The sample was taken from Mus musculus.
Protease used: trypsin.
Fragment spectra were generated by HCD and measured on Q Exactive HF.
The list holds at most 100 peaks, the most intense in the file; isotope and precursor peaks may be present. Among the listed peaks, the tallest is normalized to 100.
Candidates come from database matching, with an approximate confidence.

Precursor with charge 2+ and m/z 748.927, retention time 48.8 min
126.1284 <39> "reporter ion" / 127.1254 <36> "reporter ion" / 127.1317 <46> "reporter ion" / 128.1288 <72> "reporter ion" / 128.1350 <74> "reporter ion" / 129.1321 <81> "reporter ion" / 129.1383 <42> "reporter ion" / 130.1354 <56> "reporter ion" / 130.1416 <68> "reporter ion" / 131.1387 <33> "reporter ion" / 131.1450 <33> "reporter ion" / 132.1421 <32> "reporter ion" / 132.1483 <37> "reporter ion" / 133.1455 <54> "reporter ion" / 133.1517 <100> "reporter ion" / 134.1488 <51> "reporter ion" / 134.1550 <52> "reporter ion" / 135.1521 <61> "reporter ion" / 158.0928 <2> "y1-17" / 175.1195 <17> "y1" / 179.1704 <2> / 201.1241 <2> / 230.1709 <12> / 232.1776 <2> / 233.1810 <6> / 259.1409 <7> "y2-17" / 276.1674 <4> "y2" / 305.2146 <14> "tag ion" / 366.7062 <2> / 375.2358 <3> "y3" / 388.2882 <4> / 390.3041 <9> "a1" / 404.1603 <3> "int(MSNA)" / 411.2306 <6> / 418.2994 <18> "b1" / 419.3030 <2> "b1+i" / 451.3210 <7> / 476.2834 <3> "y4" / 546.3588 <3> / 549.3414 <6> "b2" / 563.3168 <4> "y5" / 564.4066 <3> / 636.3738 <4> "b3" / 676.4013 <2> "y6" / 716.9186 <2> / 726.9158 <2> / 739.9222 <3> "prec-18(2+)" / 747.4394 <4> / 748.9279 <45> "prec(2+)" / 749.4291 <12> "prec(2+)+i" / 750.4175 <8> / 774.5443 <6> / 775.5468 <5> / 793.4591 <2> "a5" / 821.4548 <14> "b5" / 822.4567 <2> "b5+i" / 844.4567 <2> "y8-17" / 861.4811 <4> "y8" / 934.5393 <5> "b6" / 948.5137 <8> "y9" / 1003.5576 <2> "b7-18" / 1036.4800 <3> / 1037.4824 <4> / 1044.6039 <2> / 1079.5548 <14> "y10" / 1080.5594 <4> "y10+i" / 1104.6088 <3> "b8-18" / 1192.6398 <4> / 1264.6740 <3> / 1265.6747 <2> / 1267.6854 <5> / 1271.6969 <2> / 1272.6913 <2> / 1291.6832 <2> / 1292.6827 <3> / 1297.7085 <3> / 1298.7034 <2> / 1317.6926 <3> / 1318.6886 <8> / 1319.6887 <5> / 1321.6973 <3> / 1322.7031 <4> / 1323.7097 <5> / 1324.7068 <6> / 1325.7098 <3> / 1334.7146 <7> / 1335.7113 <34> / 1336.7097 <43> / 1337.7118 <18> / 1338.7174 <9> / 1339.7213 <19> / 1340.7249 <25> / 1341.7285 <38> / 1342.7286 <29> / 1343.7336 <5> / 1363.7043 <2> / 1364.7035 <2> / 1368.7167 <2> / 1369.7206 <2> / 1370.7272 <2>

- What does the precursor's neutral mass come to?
  First m/z − 1.00728, then × 2: 1495.839 Da.

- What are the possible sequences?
  [TMTpro]-LMSNALSTVTR [0.99]

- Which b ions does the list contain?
  b1, b2, b3, b5 and b6.